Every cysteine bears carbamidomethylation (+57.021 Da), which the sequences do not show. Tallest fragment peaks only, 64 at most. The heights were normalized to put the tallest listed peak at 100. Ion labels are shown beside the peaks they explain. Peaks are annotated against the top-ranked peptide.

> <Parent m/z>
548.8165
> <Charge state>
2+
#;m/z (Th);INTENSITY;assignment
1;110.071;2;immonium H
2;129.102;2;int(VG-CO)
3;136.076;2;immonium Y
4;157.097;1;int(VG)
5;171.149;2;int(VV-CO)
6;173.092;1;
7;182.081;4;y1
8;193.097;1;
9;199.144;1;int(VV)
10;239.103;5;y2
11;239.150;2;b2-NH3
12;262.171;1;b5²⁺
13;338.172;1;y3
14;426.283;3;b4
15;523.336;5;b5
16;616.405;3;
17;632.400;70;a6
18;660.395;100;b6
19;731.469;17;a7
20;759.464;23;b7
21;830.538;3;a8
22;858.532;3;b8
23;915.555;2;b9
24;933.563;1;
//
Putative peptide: VRLGPHVVGY (0.99)
Monoisotopic mass: 1095.6189 Da | Explained intensity: 98% | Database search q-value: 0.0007 | Protein match: Nematode Specific Peptide family (nsph-4.2, G5ECF8) | Residues: 282-291 | Species: Caenorhabditis elegans | Precursor neutral mass: 1095.618 Da | Order taken from the database: V1-G4

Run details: organism=Caenorhabditis elegans. The study asks whether the disordered C-terminal domain of the synaptonemal complex protein SYP-4 carries phosphorylation sites that regulate meiotic crossovers in C. elegans. HA-tagged SYP-4 was immunoprecipitated from meiotic nuclei of synchronised young adults (three biological replicates; two trypsin-digested, one chymotrypsin-digested) and analysed for phosphosites. There are no treatment or genotype comparisons. Protease: chymotrypsin.